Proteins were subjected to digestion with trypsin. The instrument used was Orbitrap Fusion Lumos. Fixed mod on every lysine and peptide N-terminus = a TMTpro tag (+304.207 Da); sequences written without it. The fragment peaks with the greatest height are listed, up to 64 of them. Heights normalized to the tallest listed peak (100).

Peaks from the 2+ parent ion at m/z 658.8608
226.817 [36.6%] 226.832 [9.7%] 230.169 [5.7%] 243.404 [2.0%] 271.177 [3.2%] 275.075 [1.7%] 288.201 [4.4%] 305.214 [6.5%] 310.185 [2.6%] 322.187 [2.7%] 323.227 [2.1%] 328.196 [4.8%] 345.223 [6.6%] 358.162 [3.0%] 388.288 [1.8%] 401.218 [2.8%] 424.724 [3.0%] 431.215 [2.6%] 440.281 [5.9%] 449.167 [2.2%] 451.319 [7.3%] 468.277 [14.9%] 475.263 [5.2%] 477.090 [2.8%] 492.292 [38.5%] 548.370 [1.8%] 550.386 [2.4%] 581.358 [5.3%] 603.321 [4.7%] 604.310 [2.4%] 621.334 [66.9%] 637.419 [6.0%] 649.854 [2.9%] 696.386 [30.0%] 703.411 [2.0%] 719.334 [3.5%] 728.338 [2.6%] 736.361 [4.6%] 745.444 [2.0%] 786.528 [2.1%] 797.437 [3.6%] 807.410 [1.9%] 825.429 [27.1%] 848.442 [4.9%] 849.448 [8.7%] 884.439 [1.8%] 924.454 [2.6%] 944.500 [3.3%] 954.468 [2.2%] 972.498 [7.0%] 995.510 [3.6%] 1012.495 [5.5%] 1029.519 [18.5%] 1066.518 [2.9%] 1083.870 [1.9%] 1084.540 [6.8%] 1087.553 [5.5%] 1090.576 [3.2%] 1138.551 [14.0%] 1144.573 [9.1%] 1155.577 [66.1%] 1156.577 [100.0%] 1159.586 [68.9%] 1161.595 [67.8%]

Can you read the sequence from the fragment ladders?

Precursor: m/z 658.8608; charge: 2+; neutral mass: 1315.707 Da.

For the y series, read from the C-terminus and start from water plus a proton (19.018):
y2 288.201: +269.183 = possibly L/I + R
y3 345.223: +57.022 = G
y4 492.292: +147.069 = F
y5 621.334: +129.042 = E
y6 736.361: +115.027 = D
y7 849.448: +113.087 = L/I
Difference between MH+ and the last y ion: 467.27 = Y with the terminal +304.21

b-ion ladder, read starting at the N-terminus, from a single proton (1.007):
b1 468.277: +467.270 = Y with the terminal +304.21
b2 581.358: +113.081 = L/I
b3 696.386: +115.028 = D
b4 825.429: +129.043 = E
b5 972.498: +147.069 = F
b6 1029.519: +57.021 = G
Spacing between the final b ion and MH+ minus water: 269.18 = possibly L/I + R

What the steps support is YLDEFG{269.183}; they leave the rest open. Leu and Ile weigh the same, so both are written L.

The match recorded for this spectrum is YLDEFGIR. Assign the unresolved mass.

269.183: IR, 269.185 by calculation
Its calculated mass is 1315.710 Da, and the precursor gives 1315.707.

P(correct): 99%
Fragment matches: {"y2-NH3": 271.18, "y2": 288.20, "intact tag": 305.21, "y3-NH3": 328.20, "y3": 345.22, "internal LDE": 358.16, "a1": 440.28, "internal DEFG": 449.17, "b1": 468.28, "y4-NH3": 475.26, "y4": 492.29, "b2": 581.36, "y5-H2O": 603.32, "y5-NH3": 604.31, "y5": 621.33, "p-H2O(2+)": 649.85, "b3": 696.39, "y6-NH3": 719.33, "y6": 736.36, "a4": 797.44, "b4": 825.43, "y7": 849.45, "a5": 944.50, "b5": 972.50, "b6": 1029.52}